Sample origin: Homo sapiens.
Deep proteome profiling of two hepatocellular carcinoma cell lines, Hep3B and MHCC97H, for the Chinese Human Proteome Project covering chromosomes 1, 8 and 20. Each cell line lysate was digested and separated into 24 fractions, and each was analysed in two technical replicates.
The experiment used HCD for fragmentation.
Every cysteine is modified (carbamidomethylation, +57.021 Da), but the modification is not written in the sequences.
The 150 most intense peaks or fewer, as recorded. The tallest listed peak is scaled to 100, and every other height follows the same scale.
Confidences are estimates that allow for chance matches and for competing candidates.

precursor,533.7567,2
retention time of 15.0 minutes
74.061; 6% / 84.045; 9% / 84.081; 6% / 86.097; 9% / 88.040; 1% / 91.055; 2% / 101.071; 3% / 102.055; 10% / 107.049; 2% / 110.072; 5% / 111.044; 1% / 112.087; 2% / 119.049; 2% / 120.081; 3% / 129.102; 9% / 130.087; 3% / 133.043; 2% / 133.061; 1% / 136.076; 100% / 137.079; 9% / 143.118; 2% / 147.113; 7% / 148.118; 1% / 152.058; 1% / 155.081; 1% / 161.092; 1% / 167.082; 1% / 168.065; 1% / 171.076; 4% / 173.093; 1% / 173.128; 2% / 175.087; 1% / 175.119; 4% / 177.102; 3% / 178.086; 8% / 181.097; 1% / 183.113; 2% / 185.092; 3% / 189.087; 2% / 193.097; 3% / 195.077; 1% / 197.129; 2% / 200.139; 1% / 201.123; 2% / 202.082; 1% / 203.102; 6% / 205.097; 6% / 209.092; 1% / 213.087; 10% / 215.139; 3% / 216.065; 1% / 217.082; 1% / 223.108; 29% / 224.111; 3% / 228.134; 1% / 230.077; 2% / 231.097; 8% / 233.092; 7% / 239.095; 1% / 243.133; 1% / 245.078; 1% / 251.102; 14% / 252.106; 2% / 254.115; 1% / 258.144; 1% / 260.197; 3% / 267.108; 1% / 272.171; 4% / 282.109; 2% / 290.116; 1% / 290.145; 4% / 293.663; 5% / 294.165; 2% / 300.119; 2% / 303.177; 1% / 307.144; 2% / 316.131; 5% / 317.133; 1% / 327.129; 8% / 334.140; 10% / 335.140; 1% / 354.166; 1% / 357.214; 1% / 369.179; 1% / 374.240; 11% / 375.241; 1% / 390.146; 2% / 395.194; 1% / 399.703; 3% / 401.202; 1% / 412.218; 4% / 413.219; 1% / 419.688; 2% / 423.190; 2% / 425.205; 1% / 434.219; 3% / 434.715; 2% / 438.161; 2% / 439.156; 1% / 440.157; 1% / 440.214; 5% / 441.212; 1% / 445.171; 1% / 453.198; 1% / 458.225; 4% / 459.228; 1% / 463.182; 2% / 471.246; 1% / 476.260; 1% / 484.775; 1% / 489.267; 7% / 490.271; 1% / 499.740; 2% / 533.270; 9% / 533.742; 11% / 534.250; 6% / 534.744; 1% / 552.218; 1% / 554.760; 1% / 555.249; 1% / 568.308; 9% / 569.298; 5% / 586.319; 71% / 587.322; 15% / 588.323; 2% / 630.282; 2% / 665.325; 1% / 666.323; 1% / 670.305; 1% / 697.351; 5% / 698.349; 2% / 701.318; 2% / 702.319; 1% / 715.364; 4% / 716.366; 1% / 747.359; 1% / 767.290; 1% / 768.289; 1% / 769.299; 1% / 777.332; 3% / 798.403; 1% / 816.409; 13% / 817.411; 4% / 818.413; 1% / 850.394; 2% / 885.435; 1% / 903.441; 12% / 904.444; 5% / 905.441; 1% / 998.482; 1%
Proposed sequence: YSTEPN(+0.98)NLK
Estimated confidence: 95%
Modifications: deamidation on N6; Molecular formula: C46H71N11O18; Calculated monoisotopic mass: 1065.4979 Da; Error: +0.9 ppm; Protein: Large ribosomal subunit protein eL28 (RPL28, P46779); Taxon: Homo sapiens; Neutral mass: 1065.499 Da; Residues the ladder does not order: none
Fragment assignments: imm T 74.061, imm E-H2O 84.045, imm K-NH3 84.081, imm L/I 86.097, imm E 102.055, y1-H2O 129.102, y1-NH3 130.087, imm Y 136.076, imm Y iso1 137.079, y1 147.113, y1 iso1 148.118, internal ST-CO 161.092, internal ST-H2O 171.076, internal PN(+0.98)-CO 185.092, internal ST 189.087, internal NL-CO 200.139, internal N(+0.98)N-CO 202.082, internal TE-CO 203.102, internal PN(+0.98) 213.087, a2 223.108, a2 iso1 224.111, internal NL 228.134, internal N(+0.98)N 230.077, internal TE 231.097, b2-H2O 233.092, b2 251.102, b2 iso1 252.106, y2 260.197, y5++ 293.663, y5++ iso1 294.165, internal PN(+0.98)N 327.129, b3-H2O 334.140, b3-H2O iso1 335.140, y3-NH3 357.214, y3 374.240, y3 iso1 375.241, y7-H2O++ 399.703, internal PN(+0.98)NL 440.214, b4-H2O 463.182, y4 489.267, y4 iso1 490.271, y5-NH3 569.298, y5 586.319, y5 iso1 587.322, y5 iso2 588.323, y6-H2O 697.351, y6-H2O iso1 698.349, y6 715.364, y6 iso1 716.366, y7-H2O 798.403, y7 816.409, y7 iso1 817.411, y7 iso2 818.413, y8-H2O 885.435, y8 903.441, y8 iso1 904.444, y8 iso2 905.441